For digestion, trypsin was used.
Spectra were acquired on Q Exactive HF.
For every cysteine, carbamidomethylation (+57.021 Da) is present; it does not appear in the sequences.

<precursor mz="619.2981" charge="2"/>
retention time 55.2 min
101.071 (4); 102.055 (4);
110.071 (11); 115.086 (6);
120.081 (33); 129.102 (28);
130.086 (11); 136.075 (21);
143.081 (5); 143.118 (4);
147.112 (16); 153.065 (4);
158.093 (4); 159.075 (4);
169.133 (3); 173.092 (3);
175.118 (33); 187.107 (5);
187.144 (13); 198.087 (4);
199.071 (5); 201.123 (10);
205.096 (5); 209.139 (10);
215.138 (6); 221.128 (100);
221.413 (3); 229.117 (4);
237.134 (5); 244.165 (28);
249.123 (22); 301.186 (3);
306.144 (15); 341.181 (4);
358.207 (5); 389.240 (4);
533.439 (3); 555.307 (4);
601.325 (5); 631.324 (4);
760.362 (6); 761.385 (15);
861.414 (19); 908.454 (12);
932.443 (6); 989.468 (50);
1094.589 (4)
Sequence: TFGATECINPK (almost certain, 99%)
Modifications: only the fixed ones
Precursor mass error: +0.6 ppm
Cleavages seen: 8 of 10
Annotated peaks:
147.11	y1
244.17	y2
358.21	y3
631.32	y5
760.36	y6
861.41	y7
932.44	y8
989.47	y9
249.12	b2
306.14	b3
129.10	y1-18
130.09	y1-17
341.18	y3-17
221.13	a2
173.09	int AT
205.10	int FG
102.06	Imm-E
120.08	Imm-F